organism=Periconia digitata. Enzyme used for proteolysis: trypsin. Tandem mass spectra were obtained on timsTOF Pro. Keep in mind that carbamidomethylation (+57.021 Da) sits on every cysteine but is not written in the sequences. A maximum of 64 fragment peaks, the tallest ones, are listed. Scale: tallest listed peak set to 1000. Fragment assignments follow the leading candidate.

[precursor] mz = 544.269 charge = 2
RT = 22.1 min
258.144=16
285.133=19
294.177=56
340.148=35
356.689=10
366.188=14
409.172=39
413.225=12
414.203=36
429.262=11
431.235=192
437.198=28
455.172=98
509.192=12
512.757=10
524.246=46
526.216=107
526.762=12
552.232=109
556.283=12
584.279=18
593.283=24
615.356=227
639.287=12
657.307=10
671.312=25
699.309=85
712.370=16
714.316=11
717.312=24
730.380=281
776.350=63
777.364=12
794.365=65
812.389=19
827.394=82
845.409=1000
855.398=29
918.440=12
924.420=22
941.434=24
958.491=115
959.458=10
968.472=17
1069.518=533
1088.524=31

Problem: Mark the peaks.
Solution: 294.18 -> y2, 431.24 -> y3, 615.36 -> y5, 730.38 -> y6, 845.41 -> y7, 958.49 -> y8, 657.31 -> b6, 794.37 -> b7, 941.43 -> b8, 413.23 -> y3-18, 712.37 -> y6-18, 356.69 -> y6-18(2+), 827.39 -> y7-18, 414.20 -> y7-18(2+), 340.15 -> b3-18, 455.17 -> b4-18, 526.22 -> b5-18, 639.29 -> b6-18, 776.35 -> b7-18, 285.13 -> internal HF

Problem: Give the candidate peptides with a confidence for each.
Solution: ELDDAIHFK
Confidence in the match: secure, 99%

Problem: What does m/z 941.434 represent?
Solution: The peak at m/z 941.434 belongs to b8, i.e. the first 8 residues (ELDDAIHF), charge 1+.

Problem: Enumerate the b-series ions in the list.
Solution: b6, b7 and b8.

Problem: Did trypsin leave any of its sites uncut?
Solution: None present.